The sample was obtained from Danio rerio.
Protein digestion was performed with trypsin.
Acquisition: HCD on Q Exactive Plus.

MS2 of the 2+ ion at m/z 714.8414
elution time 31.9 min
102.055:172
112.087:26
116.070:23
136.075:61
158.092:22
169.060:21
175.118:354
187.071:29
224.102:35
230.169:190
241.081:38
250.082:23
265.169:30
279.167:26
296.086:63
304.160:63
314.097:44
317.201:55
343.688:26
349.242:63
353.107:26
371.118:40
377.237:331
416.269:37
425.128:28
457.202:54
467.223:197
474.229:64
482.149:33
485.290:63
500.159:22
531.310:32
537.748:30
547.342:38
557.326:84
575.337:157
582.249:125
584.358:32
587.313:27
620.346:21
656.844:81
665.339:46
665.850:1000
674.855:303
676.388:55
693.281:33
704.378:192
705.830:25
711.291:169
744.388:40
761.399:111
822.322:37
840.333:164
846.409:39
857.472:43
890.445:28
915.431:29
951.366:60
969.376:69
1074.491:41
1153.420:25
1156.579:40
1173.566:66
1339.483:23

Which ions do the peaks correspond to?
175.12 y1+ +R, 474.23 y4+ +PSD, 587.31 y5+ +L, 846.41 y7+ +VC(+57.02), 317.20 b1+ +(+229.16)-S, 416.27 b2+ +V, 158.09 y1-NH3+, 457.20 y4-NH3+, 915.43 y8-H3PO4+, 485.29 b3-H3PO4+, 584.36 b4-H3PO4+, 744.39 b5-H3PO4+, 857.47 b6-H3PO4+, 1156.58 b9-H3PO4+, 665.85 p-H3PO4++, 705.83 p-H2O++, 112.09 imm. R-NH3, 230.17 whole tag

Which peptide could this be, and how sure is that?
(+229.16)-SVS(+79.97)VC(+57.02)LPSDR [very strong]

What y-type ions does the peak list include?
y1, y4, y5 and y7.